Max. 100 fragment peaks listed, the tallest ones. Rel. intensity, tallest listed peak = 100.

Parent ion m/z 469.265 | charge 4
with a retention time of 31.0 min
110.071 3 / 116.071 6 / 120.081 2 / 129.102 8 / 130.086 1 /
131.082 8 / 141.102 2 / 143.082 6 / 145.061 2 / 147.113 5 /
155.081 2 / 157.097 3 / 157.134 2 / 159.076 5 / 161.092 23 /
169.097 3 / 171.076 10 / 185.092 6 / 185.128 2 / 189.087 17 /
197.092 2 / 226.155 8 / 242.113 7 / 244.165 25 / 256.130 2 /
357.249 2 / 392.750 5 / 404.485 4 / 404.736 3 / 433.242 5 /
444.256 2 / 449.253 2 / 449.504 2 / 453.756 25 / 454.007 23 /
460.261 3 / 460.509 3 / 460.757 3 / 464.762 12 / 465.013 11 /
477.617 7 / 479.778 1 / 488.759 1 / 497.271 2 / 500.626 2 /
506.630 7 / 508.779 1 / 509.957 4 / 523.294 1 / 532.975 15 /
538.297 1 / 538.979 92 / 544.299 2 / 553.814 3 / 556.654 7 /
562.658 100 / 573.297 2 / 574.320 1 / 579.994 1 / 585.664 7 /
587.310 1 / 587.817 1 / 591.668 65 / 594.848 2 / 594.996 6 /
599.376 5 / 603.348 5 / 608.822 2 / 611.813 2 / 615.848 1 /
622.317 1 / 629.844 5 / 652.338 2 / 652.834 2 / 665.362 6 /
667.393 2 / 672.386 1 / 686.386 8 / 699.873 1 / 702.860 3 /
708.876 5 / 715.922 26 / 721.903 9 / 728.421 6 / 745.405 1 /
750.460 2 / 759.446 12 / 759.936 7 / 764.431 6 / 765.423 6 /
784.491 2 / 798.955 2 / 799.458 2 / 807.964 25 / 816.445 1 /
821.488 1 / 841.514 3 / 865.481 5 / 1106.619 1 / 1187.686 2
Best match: TSAPSPKVLQHEELLPK
Confidence: firm
Could also be: nothing close
Modifications: none
Calculated mass: 1873.0309 Da
Backbone bonds with an ion: 16 of 16
Precursor neutral mass: 1873.031 Da
Residues the ladder does not order: none
Identified fragments: 147.113 y1 +K, 244.165 y2 +P, 357.249 y3 +L, 599.376 y5 +EL, 728.421 y6 +E, 865.481 y7 +H, 433.242 y7++, 497.271 y8++ +Q, 1106.619 y9 +L, 553.814 y9++, 603.348 y10++ +V, 667.393 y11++ +K, 715.922 y12++ +P, 477.617 y12+++, 506.630 y13+++ +S, 807.964 y14++ +P, 538.979 y14+++, 404.485 y14++++, 562.658 y15+++ +A, 591.668 y16+++ +S, 189.087 b2 +TS, 702.860 b13++, 544.299 b15+++ +LL, 129.102 y1-H2O, 130.086 y1-NH3, 226.155 y2-H2O, 488.759 y8-NH3++, 1187.686 y10-H2O, 798.955 y14-H2O++, 799.458 y14-NH3++, 171.076 b2-H2O, 242.113 b3-H2O, 161.092 a2, 464.762 precursor-H2O++++, 465.013 precursor-NH3++++, 131.082 int. SA-CO, 141.102 int. AP-CO, 157.097 int. PS-CO, 159.076 int. SA, 169.097 int. AP, 185.092 int. PS, 256.130 int. SAP, 110.071 imm H, 404.736 y14++++ M+1

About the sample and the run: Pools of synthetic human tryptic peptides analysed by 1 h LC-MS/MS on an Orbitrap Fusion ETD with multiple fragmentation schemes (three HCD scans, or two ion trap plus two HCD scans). How were the ions fragmented? By HCD. Origin: chemical peptide synthesis.